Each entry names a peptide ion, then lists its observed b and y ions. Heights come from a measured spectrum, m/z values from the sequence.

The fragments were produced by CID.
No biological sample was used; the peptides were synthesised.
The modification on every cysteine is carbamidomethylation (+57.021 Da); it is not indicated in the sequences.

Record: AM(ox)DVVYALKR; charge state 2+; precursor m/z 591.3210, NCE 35
219.080(11) [b2];303.214(11) [y2];334.107(32) [b3];416.298(21) [y3];424.771(5) [y7^2]
433.175(21) [b4];482.285(47) [y8^2];487.335(37) [y4];504.265(16) [b9^2];532.244(100) [b5]
555.802(68) [y9^2];650.398(84) [y5];749.467(95) [y6];766.344(11) [b7];848.535(32) [y7]
879.428(11) [b8];963.562(53) [y8]

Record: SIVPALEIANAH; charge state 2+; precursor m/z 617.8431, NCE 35
201.123(10) [b2];227.114(1) [y2];300.192(21) [b3];341.157(7) [y3];412.194(4) [y4]
468.282(100) [b5];517.785(41) [y10^2];525.278(5) [y5];581.366(6) [b6];654.321(8) [y6]
710.408(3) [b7];767.405(3) [y7];823.492(4) [b8];838.442(2) [y8];894.529(8) [b9]
935.495(96) [y9];1034.563(9) [y10]

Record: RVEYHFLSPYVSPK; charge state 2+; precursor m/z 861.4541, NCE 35
244.166(5) [y2];331.198(37) [y3];385.219(15) [b3];430.266(10) [y4];473.251(6) [b7^2]
516.767(17) [b8^2];548.283(13) [b4];565.293(8) [b9^2];587.816(1) [y10^2];593.329(5) [y5]
646.825(51) [b10^2];669.348(3) [y11^2];685.342(34) [b5];690.382(75) [y6];696.359(23) [b11^2]
733.869(2) [y12^2];739.875(38) [b12^2];777.414(59) [y7];783.404(4) [y13^2];788.401(16) [b13^2]
832.410(44) [b6];890.498(20) [y8];945.494(92) [b7];1032.526(97) [b8];1037.567(24) [y9]
1129.579(3) [b9];1174.625(14) [y10];1292.642(31) [b10];1337.689(20) [y11];1391.711(100) [b11]
1466.731(3) [y12];1478.743(68) [b12];1565.800(4) [y13];1575.795(2) [b13]

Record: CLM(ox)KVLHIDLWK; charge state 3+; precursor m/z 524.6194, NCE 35
274.122(19) [b2];275.130(14) [b4^2];281.155(5) [y4^2];324.664(10) [b5^2];333.192(10) [y2]
406.227(52) [y6^2];421.157(33) [b3];446.276(43) [y3];449.736(71) [b7^2];462.769(14) [y7^2]
506.278(95) [b8^2];549.252(10) [b4];561.303(43) [y4];563.791(43) [b9^2];576.350(19) [y9^2]
620.333(43) [b10^2];648.321(24) [b5];649.868(100) [y10^2];674.387(76) [y5];706.410(19) [y11^2]
713.373(62) [b11^2];761.405(19) [b6];811.446(24) [y6];924.530(10) [y7]